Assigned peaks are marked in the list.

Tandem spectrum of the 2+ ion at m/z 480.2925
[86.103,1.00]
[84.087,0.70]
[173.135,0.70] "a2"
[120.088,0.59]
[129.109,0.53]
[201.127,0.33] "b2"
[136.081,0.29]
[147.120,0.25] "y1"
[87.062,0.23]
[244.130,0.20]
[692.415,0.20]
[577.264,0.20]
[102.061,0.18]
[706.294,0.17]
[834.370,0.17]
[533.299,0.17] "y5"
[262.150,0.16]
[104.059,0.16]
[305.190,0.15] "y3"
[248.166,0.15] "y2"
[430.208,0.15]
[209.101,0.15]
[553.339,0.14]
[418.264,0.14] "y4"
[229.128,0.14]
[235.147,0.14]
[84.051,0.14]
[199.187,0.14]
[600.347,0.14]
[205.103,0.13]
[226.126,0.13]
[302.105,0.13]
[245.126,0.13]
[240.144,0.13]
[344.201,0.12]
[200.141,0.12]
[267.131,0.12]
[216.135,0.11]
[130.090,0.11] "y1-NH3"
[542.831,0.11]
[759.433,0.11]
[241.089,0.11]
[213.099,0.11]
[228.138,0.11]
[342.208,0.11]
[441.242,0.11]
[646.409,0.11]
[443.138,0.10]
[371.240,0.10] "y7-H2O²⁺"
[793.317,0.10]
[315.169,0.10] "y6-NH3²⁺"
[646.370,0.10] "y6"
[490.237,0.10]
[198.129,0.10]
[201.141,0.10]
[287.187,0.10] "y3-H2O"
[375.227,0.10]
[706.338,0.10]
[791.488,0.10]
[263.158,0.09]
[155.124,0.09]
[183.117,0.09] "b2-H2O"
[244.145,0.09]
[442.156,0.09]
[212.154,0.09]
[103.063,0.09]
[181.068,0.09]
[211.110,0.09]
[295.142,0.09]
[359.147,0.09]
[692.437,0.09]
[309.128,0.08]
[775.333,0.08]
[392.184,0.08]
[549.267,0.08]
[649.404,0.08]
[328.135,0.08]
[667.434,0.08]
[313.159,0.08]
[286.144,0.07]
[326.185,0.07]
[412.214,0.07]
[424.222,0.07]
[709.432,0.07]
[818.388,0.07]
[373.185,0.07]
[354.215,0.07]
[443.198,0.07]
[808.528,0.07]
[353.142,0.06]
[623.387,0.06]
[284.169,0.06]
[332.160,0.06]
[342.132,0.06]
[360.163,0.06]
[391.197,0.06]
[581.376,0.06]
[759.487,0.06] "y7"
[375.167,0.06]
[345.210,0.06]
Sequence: SLLIDIGTK
How sure: 99%
PTMs: none
Molecular formula: C43H78N10O14
Monoisotopic mass: 958.5699 Da
Precursor error: +0.6 ppm
Cleavages seen: 7 of 8
Precursor neutral mass: 958.570 Da

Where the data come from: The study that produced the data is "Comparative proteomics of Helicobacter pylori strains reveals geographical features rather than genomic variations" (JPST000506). Recorded for this sample: organism: Helicobacter pylori. The peptides come from proteins digested with trypsin.